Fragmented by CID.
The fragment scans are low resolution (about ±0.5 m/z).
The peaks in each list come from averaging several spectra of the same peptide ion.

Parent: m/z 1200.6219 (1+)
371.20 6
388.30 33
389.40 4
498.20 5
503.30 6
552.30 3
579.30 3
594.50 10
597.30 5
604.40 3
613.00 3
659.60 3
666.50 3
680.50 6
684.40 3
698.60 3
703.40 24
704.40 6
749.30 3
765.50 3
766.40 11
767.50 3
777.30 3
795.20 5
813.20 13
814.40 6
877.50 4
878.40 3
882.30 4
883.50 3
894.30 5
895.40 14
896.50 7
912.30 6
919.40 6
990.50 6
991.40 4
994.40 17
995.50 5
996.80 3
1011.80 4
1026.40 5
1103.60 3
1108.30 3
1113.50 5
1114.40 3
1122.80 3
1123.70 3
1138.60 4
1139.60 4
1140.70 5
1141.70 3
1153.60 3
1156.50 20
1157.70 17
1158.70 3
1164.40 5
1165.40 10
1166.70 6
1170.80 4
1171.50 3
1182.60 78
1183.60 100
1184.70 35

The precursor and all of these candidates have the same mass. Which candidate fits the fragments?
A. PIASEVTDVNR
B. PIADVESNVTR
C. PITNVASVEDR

Selected: A, PIASEVTDVNR. Compare the matched b and y ions: 13 for A, 4 for B and 3 for C.

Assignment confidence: 99%
Identified fragments: [(388.30, "y3"), (389.40, "y3 M+1"), (703.40, "y6"), (704.40, "y6 M+1"), (813.20, "b8"), (1182.60, "precursor-18"), (1183.60, "precursor-17")]